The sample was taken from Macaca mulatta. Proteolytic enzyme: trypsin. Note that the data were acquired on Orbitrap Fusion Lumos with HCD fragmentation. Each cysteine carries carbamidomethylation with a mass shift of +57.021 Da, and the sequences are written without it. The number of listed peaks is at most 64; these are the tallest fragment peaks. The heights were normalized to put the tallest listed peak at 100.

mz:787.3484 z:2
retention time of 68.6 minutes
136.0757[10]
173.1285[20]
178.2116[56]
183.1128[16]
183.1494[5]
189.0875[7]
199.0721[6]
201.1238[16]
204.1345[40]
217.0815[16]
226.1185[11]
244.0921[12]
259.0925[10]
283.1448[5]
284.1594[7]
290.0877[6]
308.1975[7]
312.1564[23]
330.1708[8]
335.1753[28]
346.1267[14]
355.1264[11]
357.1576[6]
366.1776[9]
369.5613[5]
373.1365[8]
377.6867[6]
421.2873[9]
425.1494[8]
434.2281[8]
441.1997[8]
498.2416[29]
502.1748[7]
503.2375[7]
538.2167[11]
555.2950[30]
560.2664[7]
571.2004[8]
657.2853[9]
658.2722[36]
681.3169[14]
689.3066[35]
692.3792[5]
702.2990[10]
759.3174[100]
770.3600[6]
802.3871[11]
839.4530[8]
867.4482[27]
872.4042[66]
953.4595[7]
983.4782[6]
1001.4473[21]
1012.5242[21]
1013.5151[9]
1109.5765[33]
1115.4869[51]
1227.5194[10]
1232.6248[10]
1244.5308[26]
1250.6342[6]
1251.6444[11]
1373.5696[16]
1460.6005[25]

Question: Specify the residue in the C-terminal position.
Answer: Lysine, written K.

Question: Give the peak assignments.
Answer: 204.1345 y2 +GK; 335.1753 y3 +M; 498.2416 y4 +Y; 658.2722 y5 +C; 759.3174 y6 +T; 872.4042 y7 +I; 1001.4473 y8 +E; 1115.4869 y9 +N; 1244.5308 y10 +E; 1373.5696 y11 +E; 1460.6005 y12 +S; 201.1238 b2 +LS; 330.1708 b3 +E; 702.2990 b6 +ENE; 1227.5194 y10-NH3; 183.1128 b2-H2O; 312.1564 b3-H2O; 441.1997 b4-H2O; 173.1285 a2; 189.0875 internal SE-CO; 199.0721 internal SE-H2O; 217.0815 internal SE; 244.0921 internal EN; 259.0925 internal EE; 346.1267 internal SEE; 355.1264 internal EEN-H2O; 373.1365 internal EEN; 425.1494 internal TCY; 136.0757 imm Y

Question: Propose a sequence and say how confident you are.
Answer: LSEENEITCYMGK (prob. 99%)

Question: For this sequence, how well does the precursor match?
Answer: We calculate m/z 787.3473, so the error is +1.4 ppm.